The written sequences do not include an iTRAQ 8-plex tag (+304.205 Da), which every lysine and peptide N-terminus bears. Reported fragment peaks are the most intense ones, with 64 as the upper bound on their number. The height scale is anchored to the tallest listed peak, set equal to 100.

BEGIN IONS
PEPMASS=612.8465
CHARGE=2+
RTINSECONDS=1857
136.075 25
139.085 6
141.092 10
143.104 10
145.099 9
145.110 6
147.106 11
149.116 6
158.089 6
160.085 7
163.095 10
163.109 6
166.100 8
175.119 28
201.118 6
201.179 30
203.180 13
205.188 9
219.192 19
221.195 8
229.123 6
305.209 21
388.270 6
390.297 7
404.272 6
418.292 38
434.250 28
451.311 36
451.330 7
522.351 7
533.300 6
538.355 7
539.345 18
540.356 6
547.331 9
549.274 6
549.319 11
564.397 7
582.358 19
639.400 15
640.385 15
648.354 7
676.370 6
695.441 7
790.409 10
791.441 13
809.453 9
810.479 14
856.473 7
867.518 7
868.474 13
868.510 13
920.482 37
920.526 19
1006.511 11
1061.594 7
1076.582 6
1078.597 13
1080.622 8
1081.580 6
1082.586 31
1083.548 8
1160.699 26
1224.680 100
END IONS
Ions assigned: 1224.680 -> precursor; 920.482 -> b(5)-NH3; 175.119 -> y(1); 434.250 -> b(1); 305.209 -> intact tag; 791.441 -> y(6); 549.319 -> y(4); 790.409 -> b(4); 547.331 -> b(2); 676.370 -> b(3); 158.089 -> y(1)-NH3
Proposed sequence: EIENFLR (probable, 90%)
Mods: only the fixed ones | Calculated monoisotopic mass: 1223.6817 Da | Mass error: -2.6 ppm | Explained intensity: 30% | Cleavages seen: 5 of 6 | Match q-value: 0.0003 | Protein match: Phosphoesterase (TEU_06965, A0A097QUD1) | Protein positions: 318-324 | Protein's organism: Thermococcus eurythermalis | Observed mass: 1223.678 Da

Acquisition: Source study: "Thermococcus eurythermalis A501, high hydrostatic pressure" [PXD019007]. The sample comes from Thermococcus eurythermalis. Conditions of this sample: strain: A501; material: cells; medium: Thermococcales rich medium; genome: CP008887-CP008888. The protease used was trypsin. Acquired on TripleTOF 5600.